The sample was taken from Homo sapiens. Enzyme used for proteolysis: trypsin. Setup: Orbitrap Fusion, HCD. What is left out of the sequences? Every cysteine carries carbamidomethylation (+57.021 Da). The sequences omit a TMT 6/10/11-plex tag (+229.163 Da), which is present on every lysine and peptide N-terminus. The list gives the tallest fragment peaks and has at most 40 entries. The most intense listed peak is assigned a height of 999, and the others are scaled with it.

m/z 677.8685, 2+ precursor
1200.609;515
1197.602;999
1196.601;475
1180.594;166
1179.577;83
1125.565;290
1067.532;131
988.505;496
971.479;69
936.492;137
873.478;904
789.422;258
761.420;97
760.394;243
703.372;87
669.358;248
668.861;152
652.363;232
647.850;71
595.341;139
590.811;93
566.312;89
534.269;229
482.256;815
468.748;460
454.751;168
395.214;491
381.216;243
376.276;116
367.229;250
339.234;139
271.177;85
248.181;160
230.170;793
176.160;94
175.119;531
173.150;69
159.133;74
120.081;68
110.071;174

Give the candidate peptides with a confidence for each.
HDLGHFMLR
Confidence in the match: confident

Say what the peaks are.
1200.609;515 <unknown>
1197.602;999 <unknown>
1196.601;475 <unknown>
1180.594;166 <unknown>
1179.577;83 <unknown>
1125.565;290 <unknown>
1067.532;131 <b_7>
988.505;496 <y_8>
971.479;69 <y_8-NH3>
936.492;137 <b_6>
873.478;904 <y_7>
789.422;258 <b_5>
761.420;97 <unknown>
760.394;243 <y_6>
703.372;87 <y_5>
669.358;248 <precursor-NH3++>
668.861;152 <precursor-H2O++>
652.363;232 <b_4>
647.850;71 <unknown>
595.341;139 <b_3>
590.811;93 <b_8++>
566.312;89 <y_4>
534.269;229 <b_7++>
482.256;815 <b_2>
468.748;460 <b_6++>
454.751;168 <unknown>
395.214;491 <b_5++>
381.216;243 <unknown>
376.276;116 <unknown>
367.229;250 <b_1>
339.234;139 <a_1>
271.177;85 <y_2-NH3>
248.181;160 <unknown>
230.170;793 <whole tag>
176.160;94 <unknown>
175.119;531 <y_1>
173.150;69 <unknown>
159.133;74 <unknown>
120.081;68 <F immonium>
110.071;174 <H immonium>